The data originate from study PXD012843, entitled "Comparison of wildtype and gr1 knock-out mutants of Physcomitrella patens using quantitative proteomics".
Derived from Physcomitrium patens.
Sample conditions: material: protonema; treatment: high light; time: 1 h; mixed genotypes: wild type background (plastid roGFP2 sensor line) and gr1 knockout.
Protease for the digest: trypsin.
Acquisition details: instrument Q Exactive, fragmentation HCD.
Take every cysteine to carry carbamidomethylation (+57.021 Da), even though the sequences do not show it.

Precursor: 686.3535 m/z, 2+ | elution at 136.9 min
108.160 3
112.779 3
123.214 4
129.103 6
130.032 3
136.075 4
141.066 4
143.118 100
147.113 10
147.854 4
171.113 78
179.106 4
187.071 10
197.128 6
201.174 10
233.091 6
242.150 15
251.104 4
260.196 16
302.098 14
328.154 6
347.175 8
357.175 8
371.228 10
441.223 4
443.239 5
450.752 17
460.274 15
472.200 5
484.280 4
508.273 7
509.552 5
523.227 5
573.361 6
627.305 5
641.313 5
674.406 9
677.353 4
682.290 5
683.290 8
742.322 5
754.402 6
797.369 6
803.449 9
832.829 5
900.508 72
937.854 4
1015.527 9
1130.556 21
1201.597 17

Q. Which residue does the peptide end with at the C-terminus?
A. Lysine [K].

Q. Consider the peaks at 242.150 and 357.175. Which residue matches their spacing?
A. The peaks are 115.025 apart, matching aspartate (D) with residue mass 115.027.

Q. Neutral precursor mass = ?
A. That works out to 1370.692 Da: (m/z − 1.00728) × 2.

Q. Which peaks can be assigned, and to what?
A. 147.113 = y1; 260.196 = y2; 460.274 = y4; 573.361 = y5; 674.406 = y6; 803.449 = y7; 900.508 = y8; 450.752 = y8++; 1015.527 = y9; 508.273 = y9++; 1130.556 = y10; 1201.597 = y11; 171.113 = b2; 242.150 = b3; 357.175 = b4; 472.200 = b5; 129.103 = y1-H2O; 371.228 = y3-H2O; 143.118 = a2; 677.353 = parent-H2O++; 187.071 = int. AD; 302.098 = int. ADD; 641.313 = int. PETLAE

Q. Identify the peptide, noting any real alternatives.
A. GLADDPETLAELK
Conf.: 99%